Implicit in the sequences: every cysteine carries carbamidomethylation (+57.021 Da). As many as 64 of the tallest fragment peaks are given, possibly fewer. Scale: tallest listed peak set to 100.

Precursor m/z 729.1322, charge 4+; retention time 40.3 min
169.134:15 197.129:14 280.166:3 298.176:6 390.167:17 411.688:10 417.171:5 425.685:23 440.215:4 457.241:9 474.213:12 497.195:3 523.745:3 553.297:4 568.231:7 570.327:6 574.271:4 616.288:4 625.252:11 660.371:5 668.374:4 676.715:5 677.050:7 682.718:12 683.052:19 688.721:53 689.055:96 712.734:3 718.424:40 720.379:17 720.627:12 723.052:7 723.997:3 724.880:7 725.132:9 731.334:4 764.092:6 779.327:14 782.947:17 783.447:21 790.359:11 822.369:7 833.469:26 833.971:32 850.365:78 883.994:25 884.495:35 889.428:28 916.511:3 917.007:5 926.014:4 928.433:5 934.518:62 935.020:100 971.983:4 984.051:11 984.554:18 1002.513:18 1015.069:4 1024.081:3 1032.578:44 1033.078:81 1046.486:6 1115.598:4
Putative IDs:
1. (+43.01)-AHNMAGPGAPVTTTEPVTVQEILQRPR, highly likely
Modified residues: carbamylation on the N-terminus; Chemical formula: C124H205N39O40S; Precursor mass error: +2.4 ppm; Bond coverage: 11 of 26; Protein match: Myosin-binding protein C, cardiac-type (MYBPC3, Q14896); Position in protein: 946-972; Measured neutral mass: 2912.500 Da
Ion assignments: int(PV-CO) (169.13), int(PV) (197.13), int(PVT-H2O) (280.17), int(PVT) (298.18), b8²⁺ (390.17), b9-NH3²⁺ (417.17), b9²⁺ (425.69), b10²⁺ (474.21), b4 (497.20), b11²⁺ (523.75), b5 (568.23), b12²⁺ (574.27), b6 (625.25), y18³⁺ (688.72), y18³⁺ M+1 (689.06), y12²⁺ (718.42), parent-NH3⁴⁺ (724.88), parent-NH3⁴⁺ M+1 (725.13), b15-NH3²⁺ (731.33), b8 (779.33), y13²⁺ (782.95), y13²⁺ M+1 (783.45), a9 (822.37), y14²⁺ (833.47), y14²⁺ M+1 (833.97), b9 (850.37), y15²⁺ (883.99), y15²⁺ M+1 (884.50), y16²⁺ (934.52), y16²⁺ M+1 (935.02), y17²⁺ (984.05), y17²⁺ M+1 (984.55), y18²⁺ (1032.58), y18²⁺ M+1 (1033.08), b11 (1046.49)

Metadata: The analysed material came from Homo sapiens. Sample conditions: clinical group: histologically normal; time: adult; material: heart; extract: SDS-PAGE gel protein fractionation; method: gel fractionation, LTQ Orbitrap Velos; fraction: 04. Peptides were produced with trypsin as the protease. Fragmentation | HCD.